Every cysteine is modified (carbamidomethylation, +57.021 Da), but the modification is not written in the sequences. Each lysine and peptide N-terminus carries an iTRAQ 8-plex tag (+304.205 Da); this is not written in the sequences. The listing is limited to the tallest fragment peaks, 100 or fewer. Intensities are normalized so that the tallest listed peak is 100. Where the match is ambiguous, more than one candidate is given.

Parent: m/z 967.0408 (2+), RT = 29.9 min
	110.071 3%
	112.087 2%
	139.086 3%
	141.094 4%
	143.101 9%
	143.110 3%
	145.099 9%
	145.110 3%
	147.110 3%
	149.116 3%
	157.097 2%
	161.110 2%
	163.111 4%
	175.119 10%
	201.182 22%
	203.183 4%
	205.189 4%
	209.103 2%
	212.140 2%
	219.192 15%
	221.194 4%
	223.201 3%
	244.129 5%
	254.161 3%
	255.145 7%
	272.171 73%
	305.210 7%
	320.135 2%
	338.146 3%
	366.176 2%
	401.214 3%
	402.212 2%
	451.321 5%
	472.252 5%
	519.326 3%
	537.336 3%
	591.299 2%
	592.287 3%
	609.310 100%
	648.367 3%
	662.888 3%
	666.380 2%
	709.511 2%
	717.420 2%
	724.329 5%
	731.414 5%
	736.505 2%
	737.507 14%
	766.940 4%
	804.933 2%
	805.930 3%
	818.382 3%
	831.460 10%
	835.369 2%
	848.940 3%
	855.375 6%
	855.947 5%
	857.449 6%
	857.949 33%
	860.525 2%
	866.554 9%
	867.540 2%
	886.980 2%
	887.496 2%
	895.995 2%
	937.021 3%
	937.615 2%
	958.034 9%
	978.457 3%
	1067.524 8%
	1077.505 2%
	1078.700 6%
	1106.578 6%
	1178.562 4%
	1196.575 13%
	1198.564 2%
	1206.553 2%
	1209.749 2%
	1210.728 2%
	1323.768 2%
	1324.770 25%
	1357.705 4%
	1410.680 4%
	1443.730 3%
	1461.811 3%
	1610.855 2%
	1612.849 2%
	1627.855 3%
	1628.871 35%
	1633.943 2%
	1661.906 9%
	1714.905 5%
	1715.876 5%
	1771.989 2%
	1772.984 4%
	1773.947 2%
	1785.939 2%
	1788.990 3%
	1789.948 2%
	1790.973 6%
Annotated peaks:
m/z 175.119: y1 +R
m/z 272.171: y2 +P
m/z 401.214: y3 +E
m/z 472.252: y4 +A
m/z 609.310: y5 +H
m/z 724.329: y6 +D
m/z 855.375: y7 +M
m/z 1067.524: y9 +VI
m/z 1196.575: y10 +E
m/z 737.507: b1 +K
m/z 866.554: b2 +E
m/z 1078.700: b4 +VI
m/z 1209.749: b5 +M
m/z 1324.770: b6 +D
m/z 662.888: b6++
m/z 1461.811: b7 +H
m/z 731.414: b7++
m/z 766.940: b8++ +A
m/z 1661.906: b9 +E
m/z 831.460: b9++
m/z 254.161: y2-H2O
m/z 255.145: y2-NH3
m/z 591.299: y5-H2O
m/z 592.287: y5-NH3
m/z 1178.562: y10-H2O
m/z 709.511: a1
m/z 937.615: a3
m/z 958.034: p-H2O++
m/z 209.103: internal-HA
m/z 320.135: internal-HAE-H2O
m/z 338.146: internal-HAE
m/z 110.071: H immonium
m/z 112.087: R-NH3 immonium
m/z 305.210: cleaved tag
Candidates, best first:
1. KEVIMDHAEPR [99%]
Modified residues: only the fixed ones
Calculated mass: 1932.0712 Da
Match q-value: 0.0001
From protein: Putative basement membrane-specific heparan sulfate proteoglycan core protein isoform X11 (C7M84_005268, A0A3R7SUV3)
Species: Penaeus vannamei

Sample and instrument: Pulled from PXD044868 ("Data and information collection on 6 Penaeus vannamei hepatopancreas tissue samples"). Sampled organism(s): Penaeus vannamei. Sample details: material: hepatopancreas; treatment: white spot syndrome virus infection; time: 12 h post infection. The digestion used trypsin. Mass spectrometer: Q Exactive HF.